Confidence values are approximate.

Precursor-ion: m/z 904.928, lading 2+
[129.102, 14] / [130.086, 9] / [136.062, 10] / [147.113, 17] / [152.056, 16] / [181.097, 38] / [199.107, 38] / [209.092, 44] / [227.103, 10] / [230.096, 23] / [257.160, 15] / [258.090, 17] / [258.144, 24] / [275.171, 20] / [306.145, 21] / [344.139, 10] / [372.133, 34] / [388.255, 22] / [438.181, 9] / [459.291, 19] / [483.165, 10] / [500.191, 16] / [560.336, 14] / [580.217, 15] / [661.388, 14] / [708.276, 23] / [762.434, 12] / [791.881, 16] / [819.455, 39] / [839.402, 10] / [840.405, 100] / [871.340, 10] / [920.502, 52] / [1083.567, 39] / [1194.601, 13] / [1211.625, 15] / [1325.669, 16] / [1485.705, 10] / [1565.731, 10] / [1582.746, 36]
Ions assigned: 840.405 [y15^2]; 920.502 [y9]; 209.092 [b2-H2O]; 819.455 [y8]; 1083.567 [y10]; 199.107 [a2]; 1582.746 [y14]; 372.133 [int(PC[Carbamidomethyl]N)]; 258.144 [y2-NH3]; 708.276 [b6-H2O]; 230.096 [int(PC[Carbamidomethyl]-CO)]; 388.255 [y3]; 306.145 [b3-H2O]; 275.171 [y2]; 459.291 [y4]; 147.113 [y1]; 258.090 [int(PC[Carbamidomethyl])]; 1325.669 [y12]; 500.191 [int(PC[Carbamidomethyl]NQ)]; 791.881 [y14^2]; 1211.625 [y11]; 580.217 [b5-H2O]; 257.160 [y2-H2O]; 560.336 [y5]; 129.102 [y1-H2O]; 661.388 [y6]; 1194.601 [y11-NH3]; 762.434 [y7]; 227.103 [b2]; 1485.705 [y13]; 871.340 [b7-H2O]; 1565.731 [y14-NH3]; 130.086 [y1-NH3]
Shortlist:
* EPPC[Carbamidomethyl]NQYTGTTTALQK [very strong, 99%]
Modifications: carbamidomethylation on C4
Molecular formula: C76H121N21O28S
Monoisotopic mass: 1807.8411 Da
Bond coverage: 15 of 15
Protein: Isoform 2 of cAMP-dependent protein kinase catalytic subunit beta (PRKACB, P22694-2)
Protein's organism: Homo sapiens
Observed mass: 1807.841 Da

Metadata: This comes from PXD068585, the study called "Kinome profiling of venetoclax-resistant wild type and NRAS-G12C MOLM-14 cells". The analysed material came from Homo sapiens. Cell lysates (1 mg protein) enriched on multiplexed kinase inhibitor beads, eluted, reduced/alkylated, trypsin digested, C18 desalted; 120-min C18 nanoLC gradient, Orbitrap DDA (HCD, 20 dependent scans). The sample: strain: MOLM-14; material: cells; genotype: NRAS G12C; extract: multiplexed kinase inhibitor bead enrichment. Proteolysis: trypsin. The instrument in this experiment was Q Exactive HF; ions were fragmented by HCD.